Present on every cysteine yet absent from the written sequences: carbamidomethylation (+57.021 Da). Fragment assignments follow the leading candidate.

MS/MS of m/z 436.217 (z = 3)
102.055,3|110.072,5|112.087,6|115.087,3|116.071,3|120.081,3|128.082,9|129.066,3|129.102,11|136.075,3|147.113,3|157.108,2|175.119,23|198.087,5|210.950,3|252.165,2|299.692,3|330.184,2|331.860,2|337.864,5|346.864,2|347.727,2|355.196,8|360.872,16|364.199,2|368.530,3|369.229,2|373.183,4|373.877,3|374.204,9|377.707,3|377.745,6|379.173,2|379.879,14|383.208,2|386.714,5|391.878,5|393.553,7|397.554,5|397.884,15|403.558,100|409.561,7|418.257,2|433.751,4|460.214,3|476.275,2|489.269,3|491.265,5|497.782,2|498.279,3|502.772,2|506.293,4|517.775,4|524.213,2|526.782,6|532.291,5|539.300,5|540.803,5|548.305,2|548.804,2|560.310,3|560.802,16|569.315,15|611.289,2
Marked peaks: 102.06 is imm. E, 112.09 is imm. R-NH3, 129.07 is b2, 157.11 is y1-H2O, 175.12 is y1, 198.09 is b3-H3PO4, 299.69 is y5^2, 337.86 is y8^3, 369.23 is y6-NH3^2, 377.75 is y6^2, 403.56 is prec-H3PO4^3, 433.75 is y7-NH3^2, 497.78 is y8-NH3^2, 498.28 is y8-NH3^2 iso1, 506.29 is y8^2, 517.78 is b10-H3PO4^2, 540.80 is y9-H3PO4^2, 569.32 is y10-H3PO4^2, 611.29 is b6-H3PO4
Call: AGS[Phospho]QERGPLRR
Match confidence: firm
Competing matches: none
Share of listed intensity explained: 47% | Protein's organism: Homo sapiens | Precursor neutral mass: 1305.629 Da

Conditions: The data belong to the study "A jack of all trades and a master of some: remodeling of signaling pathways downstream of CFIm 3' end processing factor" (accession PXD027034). The origin of the sample is Homo sapiens. Instrument for these spectra: Q Exactive HF.